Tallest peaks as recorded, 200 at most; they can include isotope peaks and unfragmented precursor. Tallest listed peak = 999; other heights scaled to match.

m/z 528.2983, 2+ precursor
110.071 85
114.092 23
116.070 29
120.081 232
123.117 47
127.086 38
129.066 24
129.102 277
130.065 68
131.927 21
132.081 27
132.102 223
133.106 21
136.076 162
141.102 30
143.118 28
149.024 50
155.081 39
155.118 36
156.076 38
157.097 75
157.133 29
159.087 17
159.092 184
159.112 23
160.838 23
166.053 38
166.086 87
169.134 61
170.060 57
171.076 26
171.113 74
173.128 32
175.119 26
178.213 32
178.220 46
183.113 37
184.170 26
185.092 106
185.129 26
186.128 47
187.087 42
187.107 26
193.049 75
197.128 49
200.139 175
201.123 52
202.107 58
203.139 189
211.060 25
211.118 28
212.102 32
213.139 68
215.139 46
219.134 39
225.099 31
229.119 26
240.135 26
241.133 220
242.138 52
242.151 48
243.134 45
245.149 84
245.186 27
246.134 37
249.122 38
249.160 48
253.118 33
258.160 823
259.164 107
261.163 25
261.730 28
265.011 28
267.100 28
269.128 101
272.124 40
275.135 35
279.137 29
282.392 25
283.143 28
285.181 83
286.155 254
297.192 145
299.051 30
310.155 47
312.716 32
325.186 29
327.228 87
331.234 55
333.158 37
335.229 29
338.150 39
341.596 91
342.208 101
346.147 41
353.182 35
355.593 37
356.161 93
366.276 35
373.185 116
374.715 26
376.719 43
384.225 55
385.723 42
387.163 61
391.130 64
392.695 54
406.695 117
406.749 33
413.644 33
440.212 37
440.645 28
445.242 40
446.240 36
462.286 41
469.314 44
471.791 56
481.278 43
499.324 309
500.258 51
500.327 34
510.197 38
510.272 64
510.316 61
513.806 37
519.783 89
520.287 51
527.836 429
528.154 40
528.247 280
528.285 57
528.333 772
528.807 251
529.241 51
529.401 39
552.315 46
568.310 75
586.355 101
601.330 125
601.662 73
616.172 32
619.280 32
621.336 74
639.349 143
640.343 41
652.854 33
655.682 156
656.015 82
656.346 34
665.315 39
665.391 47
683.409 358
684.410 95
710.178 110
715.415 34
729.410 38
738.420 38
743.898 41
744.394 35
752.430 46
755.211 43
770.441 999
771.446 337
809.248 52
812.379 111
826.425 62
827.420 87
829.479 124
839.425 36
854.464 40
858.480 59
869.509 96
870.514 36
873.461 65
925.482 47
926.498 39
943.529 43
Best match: WVSPSPAKAL
Reliability: high
PTMs: none | Precursor error: +0.9 ppm | Explained intensity: 38% | From protein: Retinol dehydrogenase 16 (RDH16, O75452) | Protein's organism: Homo sapiens | Order not shown by the fragments: P6-A7
Peaks accounted for: 114.092 (y1-H2O+); 132.102 (y1+); 133.106 (y1+ iso1); 157.097 (internal SP-CO); 159.092 (imm W); 159.112 (internal VS-CO); 185.092 (internal SP); 185.129 (y2-H2O+); 187.107 (internal VS); 200.139 (internal AK); 203.139 (y2+); 258.160 (a2+); 259.164 (a2+ iso1); 272.124 (internal SPS); 286.155 (b2+); 297.192 (internal PAK); 331.234 (y3+); 342.208 (y7++); 353.182 (internal PSPA); 373.185 (b3+); 376.719 (y8-H2O++); 384.225 (internal SPAK); 385.723 (y8++); 481.278 (internal PSPAK); 499.324 (y5+); 500.327 (y5+ iso1); 519.783 (p-NH3++); 520.287 (p-NH3++ iso1); 552.315 (internal PSPAKA); 586.355 (y6+); 683.409 (y7+); 684.410 (y7+ iso1); 752.430 (y8-H2O+); 770.441 (y8+); 771.446 (y8+ iso1); 869.509 (y9+); 870.514 (y9+ iso1)

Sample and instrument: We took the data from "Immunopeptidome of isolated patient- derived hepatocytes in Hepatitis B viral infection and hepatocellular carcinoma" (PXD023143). The sample under study is from Homo sapiens. Recorded for this sample: extract: HLA-I bound peptides (immunoprecipitation). No protease was added before measurement. Instrument: Orbitrap Fusion Lumos, HCD.